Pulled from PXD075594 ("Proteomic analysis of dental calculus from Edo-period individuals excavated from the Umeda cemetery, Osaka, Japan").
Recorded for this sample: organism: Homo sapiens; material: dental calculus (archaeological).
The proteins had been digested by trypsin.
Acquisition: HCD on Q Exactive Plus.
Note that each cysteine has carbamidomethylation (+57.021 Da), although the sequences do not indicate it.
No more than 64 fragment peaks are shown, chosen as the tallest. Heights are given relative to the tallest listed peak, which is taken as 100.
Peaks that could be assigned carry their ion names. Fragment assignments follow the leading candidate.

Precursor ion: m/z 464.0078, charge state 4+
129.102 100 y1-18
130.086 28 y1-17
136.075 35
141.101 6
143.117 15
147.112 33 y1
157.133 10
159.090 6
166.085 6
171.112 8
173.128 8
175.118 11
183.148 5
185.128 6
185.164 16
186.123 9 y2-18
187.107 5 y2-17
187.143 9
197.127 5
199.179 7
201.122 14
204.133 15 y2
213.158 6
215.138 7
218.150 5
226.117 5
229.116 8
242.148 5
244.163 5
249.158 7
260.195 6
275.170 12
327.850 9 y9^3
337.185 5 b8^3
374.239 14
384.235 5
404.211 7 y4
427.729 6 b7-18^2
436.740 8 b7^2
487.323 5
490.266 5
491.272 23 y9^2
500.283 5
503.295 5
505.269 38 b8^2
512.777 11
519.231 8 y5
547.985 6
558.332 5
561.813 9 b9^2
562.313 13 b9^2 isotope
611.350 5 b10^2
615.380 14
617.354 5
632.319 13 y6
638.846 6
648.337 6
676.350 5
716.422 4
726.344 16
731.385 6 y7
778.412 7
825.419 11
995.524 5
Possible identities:
  RLRQ[+0.9840]MVSHLVLDAEGK, 90%
Theoretical neutral mass: 1851.9989 Da; Precursor mass error: +1.7 ppm; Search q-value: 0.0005; Stretches of unproven order: R1-S7, A13-E14